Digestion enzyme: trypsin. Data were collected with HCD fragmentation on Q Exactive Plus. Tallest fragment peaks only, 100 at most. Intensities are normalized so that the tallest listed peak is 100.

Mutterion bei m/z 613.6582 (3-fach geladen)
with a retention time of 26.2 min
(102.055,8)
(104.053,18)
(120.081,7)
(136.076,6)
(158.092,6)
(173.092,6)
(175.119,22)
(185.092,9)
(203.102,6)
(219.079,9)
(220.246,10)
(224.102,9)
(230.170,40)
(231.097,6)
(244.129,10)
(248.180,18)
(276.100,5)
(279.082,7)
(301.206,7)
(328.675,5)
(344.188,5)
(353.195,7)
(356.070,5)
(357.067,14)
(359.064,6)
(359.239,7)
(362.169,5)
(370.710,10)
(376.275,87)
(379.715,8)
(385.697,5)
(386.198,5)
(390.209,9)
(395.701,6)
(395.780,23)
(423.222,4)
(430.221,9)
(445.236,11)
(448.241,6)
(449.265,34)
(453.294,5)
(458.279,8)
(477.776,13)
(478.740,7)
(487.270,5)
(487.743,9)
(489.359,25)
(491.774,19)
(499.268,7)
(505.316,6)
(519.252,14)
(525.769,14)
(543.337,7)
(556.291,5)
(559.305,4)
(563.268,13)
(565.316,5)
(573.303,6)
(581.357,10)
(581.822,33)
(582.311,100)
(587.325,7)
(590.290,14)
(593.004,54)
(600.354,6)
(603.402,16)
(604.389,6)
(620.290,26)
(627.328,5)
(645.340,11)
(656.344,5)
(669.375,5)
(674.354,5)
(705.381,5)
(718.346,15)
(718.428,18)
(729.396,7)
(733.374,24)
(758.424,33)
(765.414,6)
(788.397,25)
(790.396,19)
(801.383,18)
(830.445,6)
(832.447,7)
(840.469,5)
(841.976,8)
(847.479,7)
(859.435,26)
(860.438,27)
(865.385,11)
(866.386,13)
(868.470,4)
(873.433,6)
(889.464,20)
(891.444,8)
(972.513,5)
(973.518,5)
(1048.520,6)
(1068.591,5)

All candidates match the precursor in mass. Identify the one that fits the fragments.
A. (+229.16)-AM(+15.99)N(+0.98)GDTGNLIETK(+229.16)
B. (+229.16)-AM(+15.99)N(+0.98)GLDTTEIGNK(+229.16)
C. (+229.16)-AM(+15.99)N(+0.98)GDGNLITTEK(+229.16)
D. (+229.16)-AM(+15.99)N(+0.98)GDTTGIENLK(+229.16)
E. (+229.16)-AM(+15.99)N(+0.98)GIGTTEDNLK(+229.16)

Select E ((+229.16)-AM(+15.99)N(+0.98)GIGTTEDNLK(+229.16)). Count of matched b and y ions: 5 for A, 6 for B, 6 for C, 7 for D and 12 for E.

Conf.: 0.99
Interpreted peaks:
m/z 376.275: y1
m/z 230.170: intact tag
m/z 620.290: b4
m/z 489.359: y2
m/z 733.374: b5
m/z 790.396: b6
m/z 104.053: imm. M
m/z 718.428: y4
m/z 603.402: y3
m/z 563.268: b3
m/z 891.444: b7
m/z 102.055: imm. E
m/z 499.268: b3-CH4SO
m/z 301.206: b1
m/z 847.479: y5
m/z 448.241: b2
m/z 873.433: b7-H2O
m/z 830.445: y5-NH3
m/z 669.375: b5-CH4SO
m/z 556.291: b4-CH4SO
m/z 705.381: a5